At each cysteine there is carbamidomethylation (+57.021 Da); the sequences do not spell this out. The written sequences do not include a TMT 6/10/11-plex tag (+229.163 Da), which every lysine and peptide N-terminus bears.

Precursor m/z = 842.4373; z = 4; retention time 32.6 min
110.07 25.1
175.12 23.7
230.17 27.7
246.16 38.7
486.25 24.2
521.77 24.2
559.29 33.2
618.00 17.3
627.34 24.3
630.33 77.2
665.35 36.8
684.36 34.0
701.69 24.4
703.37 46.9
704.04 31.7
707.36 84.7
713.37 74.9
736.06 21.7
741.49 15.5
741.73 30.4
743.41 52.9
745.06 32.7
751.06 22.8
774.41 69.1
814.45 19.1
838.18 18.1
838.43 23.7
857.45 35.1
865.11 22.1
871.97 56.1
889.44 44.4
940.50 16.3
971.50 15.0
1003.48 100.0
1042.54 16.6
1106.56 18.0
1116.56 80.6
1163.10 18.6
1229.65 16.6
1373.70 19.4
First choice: EAEALNNALDKDHNGSILNDASQIEAR
Match confidence: 0.99
Modified residues: only the fixed ones; Explained intensity: 78%; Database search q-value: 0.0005; Protein match: DUF937 domain-containing protein (EU348_02055, A0A411DI01); Position in protein: 54-80; Order not shown by the fragments: E1-E3, D10-K11, S22-E25
Fragment annotation: 1003.48: y9, 1116.56: y10, 630.33: b4, 713.37: b16 3+, 774.41: y7, 871.97: b12 2+, 743.41: b5, 703.37: y6, 889.44: y8, 246.16: y2, 665.35: b14 3+, 857.45: b6, 684.36: b15 3+, 559.29: b3, 230.17: tag ion, 110.07: imm. H, 627.34: b13 3+, 175.12: y1, 838.43: prec-NH3 4+ isotope, 751.06: b17 3+, 865.11: b20 3+, 1373.70: y13, 814.45: b11 2+, 1163.10: y19 2+, 838.18: prec-NH3 4+, 1106.56: y18 2+, 1229.65: y11, 1042.54: b8, 940.50: b13 2+, 971.50: b7

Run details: The sample analysed here came from Chryseobacterium sp. P567. Peptides were produced with trypsin as the protease. Acquisition details: instrument Orbitrap Exploris 480, fragmentation HCD.